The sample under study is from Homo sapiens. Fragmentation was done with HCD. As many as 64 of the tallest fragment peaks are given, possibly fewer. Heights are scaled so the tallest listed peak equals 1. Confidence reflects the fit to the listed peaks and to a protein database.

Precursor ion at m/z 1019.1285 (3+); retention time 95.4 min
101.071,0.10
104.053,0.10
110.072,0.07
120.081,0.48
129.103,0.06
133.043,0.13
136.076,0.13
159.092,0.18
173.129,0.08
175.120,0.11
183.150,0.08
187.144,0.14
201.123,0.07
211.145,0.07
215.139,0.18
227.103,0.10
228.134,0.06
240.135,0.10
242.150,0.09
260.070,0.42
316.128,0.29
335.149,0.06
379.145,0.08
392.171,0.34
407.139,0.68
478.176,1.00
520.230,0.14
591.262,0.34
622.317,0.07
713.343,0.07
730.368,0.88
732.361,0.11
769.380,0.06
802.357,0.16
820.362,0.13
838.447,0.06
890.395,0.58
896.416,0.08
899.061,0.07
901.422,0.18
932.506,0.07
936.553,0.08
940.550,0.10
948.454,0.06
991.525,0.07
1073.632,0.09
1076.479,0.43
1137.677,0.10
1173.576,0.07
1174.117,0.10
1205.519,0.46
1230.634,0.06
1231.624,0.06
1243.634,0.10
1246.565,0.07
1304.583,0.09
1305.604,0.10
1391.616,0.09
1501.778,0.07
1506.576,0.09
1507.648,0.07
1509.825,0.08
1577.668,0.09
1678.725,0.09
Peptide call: [+42.0106]-GC[+57.0215]FALQTVDTELTADSVEWC[+57.0215]PLQGC[+57.0215]R
Posterior probability: 99%
Modifications: acetylation on the N-terminus, carbamidomethylation on C2, carbamidomethylation on C20 and carbamidomethylation on C25 | Theoretical neutral mass: 3054.3521 Da | Error: +3.8 ppm | Intensity explained: 78% | Species: Homo sapiens | Order not shown by the fragments: G1-C2, Q6-T7, V8-E11, A14-D15, P21-L22
Peak assignments: [(101.07, "imm Q"), (120.08, "imm F"), (133.04, "imm C(cam)"), (159.09, "imm W"), (173.13, "internal TV-CO"), (175.12, "y1"), (183.15, "internal PL-CO"), (187.14, "internal LT-CO"), (201.12, "internal TV"), (211.15, "internal PL"), (215.14, "internal LT"), (242.15, "internal LQ"), (260.07, "b2"), (316.13, "internal EW"), (335.15, "y2"), (379.15, "a3"), (392.17, "y3"), (407.14, "b3"), (478.18, "b4"), (520.23, "y4"), (591.26, "b5"), (713.34, "y6-NH3"), (730.37, "y6"), (802.36, "b7-H2O"), (820.36, "b7"), (890.40, "y7"), (896.42, "y15++"), (901.42, "b8-H2O"), (1076.48, "y8"), (1205.52, "y9"), (1304.58, "y10"), (1391.62, "y11"), (1577.67, "y13"), (1678.73, "y14")]